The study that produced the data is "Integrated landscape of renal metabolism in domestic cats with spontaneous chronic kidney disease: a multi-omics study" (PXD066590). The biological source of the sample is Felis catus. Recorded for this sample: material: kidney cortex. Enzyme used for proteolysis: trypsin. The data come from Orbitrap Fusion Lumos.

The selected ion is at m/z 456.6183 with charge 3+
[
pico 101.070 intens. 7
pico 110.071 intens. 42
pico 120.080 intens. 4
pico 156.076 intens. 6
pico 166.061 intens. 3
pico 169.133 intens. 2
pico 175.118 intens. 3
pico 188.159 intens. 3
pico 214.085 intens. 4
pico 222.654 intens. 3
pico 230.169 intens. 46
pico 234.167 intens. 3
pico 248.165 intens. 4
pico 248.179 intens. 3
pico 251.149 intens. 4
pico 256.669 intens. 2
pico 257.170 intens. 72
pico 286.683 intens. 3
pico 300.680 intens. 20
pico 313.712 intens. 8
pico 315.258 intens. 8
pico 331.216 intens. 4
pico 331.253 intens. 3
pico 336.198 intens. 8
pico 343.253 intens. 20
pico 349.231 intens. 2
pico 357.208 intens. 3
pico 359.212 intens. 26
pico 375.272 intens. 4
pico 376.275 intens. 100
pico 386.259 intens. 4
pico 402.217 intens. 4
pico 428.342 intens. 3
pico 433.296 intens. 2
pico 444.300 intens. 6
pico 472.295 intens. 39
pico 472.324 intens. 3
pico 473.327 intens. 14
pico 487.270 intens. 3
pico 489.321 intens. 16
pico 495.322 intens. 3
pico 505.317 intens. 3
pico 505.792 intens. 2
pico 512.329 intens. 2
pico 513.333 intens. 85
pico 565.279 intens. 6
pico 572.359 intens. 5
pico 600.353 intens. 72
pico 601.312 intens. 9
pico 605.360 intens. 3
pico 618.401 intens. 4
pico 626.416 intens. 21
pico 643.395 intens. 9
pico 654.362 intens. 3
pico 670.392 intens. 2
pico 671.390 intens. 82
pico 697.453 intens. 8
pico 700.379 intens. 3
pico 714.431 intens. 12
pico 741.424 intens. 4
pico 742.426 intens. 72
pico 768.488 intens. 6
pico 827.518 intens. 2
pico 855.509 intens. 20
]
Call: [+229.1629]-EIQAALHK[+229.1629] (0.99)
Molecular formula: C56[13C]8H108N14[15N]2O16; Monoisotopic mass: 1366.8338 Da; Precursor mass error: -0.6 ppm; Bonds covered: 7 of 7; Cleavage: one end was not made by the enzyme
Identified fragments: y1 376.28; y2 513.33; y2++ 257.17; y3 626.42; y3++ 313.71; y4 697.45; y4++ 349.23; y5 768.49; y7++ 505.32; b1 359.21; b2 472.30; b3 600.35; b4 671.39; b5 742.43; b6 855.51; y2-H2O 495.32; b4-NH3 654.36; a1 331.22; a2 444.30; a3 572.36; a4 643.40; a5 714.43; a6 827.52; int(LH) 251.15; imm(Q) 101.07; imm(H) 110.07; cleaved tag 230.17